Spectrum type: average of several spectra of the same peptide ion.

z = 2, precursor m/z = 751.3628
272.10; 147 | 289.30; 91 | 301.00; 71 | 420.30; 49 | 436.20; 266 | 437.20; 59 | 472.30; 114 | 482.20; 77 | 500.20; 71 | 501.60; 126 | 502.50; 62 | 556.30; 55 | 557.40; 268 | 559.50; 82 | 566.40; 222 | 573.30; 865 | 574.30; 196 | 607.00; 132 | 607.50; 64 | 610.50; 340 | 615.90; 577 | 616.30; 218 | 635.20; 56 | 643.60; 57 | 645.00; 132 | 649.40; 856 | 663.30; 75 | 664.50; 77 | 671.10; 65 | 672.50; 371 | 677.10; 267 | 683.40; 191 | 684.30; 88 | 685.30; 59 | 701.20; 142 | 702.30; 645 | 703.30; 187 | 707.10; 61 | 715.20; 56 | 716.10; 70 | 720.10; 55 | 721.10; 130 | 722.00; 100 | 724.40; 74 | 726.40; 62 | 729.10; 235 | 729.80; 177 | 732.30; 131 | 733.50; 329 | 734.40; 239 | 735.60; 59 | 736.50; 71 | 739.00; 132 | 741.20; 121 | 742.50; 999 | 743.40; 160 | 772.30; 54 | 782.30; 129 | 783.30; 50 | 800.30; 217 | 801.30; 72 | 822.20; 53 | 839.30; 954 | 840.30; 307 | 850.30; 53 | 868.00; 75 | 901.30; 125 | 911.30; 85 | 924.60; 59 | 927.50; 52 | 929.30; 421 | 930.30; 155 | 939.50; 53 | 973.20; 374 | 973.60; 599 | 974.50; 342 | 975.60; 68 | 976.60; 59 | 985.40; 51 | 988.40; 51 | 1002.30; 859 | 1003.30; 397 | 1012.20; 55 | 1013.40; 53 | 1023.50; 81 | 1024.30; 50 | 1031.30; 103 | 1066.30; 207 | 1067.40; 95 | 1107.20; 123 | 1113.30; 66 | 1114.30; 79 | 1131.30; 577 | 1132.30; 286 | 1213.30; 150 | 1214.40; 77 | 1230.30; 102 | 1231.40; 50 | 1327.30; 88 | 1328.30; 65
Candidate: TGLVEYHEHFNR
Confidence: near certain
Elemental formula: C67H96N20O20
Calculated mass: 1500.7110 Da
Bond coverage: 9 of 11
Protein: Uncharacterized N-acetyltransferase YhbS (yhbS, P63417)
Residues: 155-166
Organism: Escherichia coli
Stretches of unproven order: T1-G2, N11-R12
Fragment matches: b_3 at 272.10, y_2 at 289.30, y_6++ at 420.30, y_3 at 436.20, y_3 iso1 at 437.20, a_5 at 472.30, b_5-H2O at 482.20, b_5 at 500.20, y_7++ at 501.60, y_4-NH3 at 556.30, y_8++ at 566.40, y_4 at 573.30, y_4 iso1 at 574.30, y_9++ at 615.90, b_6 at 663.30, y_10++ at 672.50, y_5 at 702.30, y_5 iso1 at 703.30, precursor-H2O++ at 742.50, a_7 at 772.30, b_7-H2O at 782.30, b_7-H2O iso1 at 783.30, b_7 at 800.30, b_7 iso1 at 801.30, y_6-NH3 at 822.20, y_6 at 839.30, y_6 iso1 at 840.30, b_8-H2O at 911.30, b_8 at 929.30, b_8 iso1 at 930.30, y_7-NH3 at 985.40, y_7 at 1002.30, y_7 iso1 at 1003.30, b_9 at 1066.30, b_9 iso1 at 1067.40, y_8-H2O at 1113.30, y_8-NH3 at 1114.30, y_8 at 1131.30, y_8 iso1 at 1132.30, y_9 at 1230.30, y_9 iso1 at 1231.40

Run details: Sample origin: Escherichia coli. Method used for fragmentation: CID. Fragment masses are of low resolution, good to about 0.5 m/z.